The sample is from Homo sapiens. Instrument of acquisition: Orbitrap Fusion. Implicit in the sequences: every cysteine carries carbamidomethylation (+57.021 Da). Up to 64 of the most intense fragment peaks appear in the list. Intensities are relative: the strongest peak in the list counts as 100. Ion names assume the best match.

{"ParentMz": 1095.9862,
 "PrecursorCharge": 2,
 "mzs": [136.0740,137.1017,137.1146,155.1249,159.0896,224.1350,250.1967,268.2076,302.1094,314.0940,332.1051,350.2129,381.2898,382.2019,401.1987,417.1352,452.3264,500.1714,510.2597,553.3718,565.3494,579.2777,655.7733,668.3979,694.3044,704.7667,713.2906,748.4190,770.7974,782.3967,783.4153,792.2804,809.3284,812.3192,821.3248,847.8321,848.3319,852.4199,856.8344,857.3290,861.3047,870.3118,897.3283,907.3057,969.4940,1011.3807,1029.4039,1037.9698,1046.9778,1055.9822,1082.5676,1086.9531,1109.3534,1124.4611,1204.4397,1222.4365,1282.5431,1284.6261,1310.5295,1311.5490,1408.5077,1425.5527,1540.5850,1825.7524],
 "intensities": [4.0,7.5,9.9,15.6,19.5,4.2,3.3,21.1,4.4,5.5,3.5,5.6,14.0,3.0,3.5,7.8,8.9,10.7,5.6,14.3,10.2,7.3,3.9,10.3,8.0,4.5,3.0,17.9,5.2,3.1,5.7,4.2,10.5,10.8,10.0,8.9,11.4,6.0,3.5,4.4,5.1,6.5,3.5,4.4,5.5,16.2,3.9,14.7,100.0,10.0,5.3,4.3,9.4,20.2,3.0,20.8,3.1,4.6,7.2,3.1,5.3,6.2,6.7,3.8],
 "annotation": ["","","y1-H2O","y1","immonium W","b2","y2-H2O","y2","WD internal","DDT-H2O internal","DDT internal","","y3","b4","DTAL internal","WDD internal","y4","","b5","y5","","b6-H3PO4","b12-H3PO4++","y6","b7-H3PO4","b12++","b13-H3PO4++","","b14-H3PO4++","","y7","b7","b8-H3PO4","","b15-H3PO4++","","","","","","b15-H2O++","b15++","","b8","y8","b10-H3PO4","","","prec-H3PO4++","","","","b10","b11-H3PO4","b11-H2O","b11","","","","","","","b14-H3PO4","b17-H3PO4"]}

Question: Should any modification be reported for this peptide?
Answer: Yes. Modification entry: a heavy SILAC label on R1, phosphorylation on S6 and a heavy SILAC label on K19.

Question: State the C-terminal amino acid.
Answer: Lysine [K].

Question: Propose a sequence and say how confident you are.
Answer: R[Label:13C(6)15N(4)]GTGQS[Phospho]DDSDIWDDTALIK[Label:13C(6)15N(2)] (prob. 99%)

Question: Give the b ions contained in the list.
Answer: b2, b4, b5, b7, b8, b10, b11, b12 and b15.